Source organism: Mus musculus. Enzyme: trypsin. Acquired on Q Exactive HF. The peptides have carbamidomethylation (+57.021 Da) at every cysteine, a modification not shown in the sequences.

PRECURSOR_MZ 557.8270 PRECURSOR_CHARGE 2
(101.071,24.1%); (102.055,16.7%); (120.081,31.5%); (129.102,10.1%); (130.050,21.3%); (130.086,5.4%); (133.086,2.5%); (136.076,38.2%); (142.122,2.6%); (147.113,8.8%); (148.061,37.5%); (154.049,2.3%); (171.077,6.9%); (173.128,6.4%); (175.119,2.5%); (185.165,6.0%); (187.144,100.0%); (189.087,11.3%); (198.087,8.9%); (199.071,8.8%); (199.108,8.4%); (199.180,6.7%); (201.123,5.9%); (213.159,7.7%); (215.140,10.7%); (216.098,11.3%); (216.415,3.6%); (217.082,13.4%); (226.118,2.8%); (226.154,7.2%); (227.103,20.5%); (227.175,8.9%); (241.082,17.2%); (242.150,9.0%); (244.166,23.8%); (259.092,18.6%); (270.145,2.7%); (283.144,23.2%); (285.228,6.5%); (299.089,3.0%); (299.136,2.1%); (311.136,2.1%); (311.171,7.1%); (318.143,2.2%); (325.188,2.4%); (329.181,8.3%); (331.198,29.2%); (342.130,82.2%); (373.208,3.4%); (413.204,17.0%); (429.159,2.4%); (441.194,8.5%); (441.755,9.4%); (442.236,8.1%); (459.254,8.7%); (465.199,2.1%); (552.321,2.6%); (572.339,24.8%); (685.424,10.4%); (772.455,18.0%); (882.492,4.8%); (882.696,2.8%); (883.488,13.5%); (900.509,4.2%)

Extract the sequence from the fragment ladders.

The precursor m/z of 557.8270 at charge 2+ translates to a neutral mass of 1113.639 Da.

Series: y; read from: C-terminus; start: water plus a proton (19.018):
y1 147.113: +128.095 = K
y2 244.166: +97.053 = P
y3 331.198: +87.032 = S
y4 459.254: +128.056 = Q
y5 572.339: +113.085 = L/I
y6 685.424: +113.085 = L/I
y7 772.455: +87.031 = S
y8 900.509: +128.054 = Q
From: last y ion; to: whole peptide (MH+); difference: 214.14 = possibly L/I + T

These singly charged ions give only part of the sequence: {214.14}QSLLQSPK. Leu and Ile weigh the same, so both are written L.

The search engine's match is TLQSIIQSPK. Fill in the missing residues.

214.14: TL, 214.132 by calculation
Peptide mass: 1113.639 Da (calculated).

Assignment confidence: 99%
Matched peaks: 147.113 is y1+, 244.166 is y2+, 331.198 is y3+, 459.254 is y4+, 572.339 is y5+, 685.424 is y6+, 772.455 is y7+, 900.509 is y8+, 215.140 is b2+, 129.102 is y1-H2O+, 130.086 is y1-NH3+, 226.154 is y2-H2O+, 442.236 is y4-NH3+, 882.492 is y8-H2O+, 883.488 is y8-NH3+, 441.755 is y8-H2O++, 325.188 is b3-H2O+, 413.204 is b4-NH3+, 187.144 is a2+, 311.171 is internal-LQS-H2O, 329.181 is internal-LQS, 101.071 is imm. Q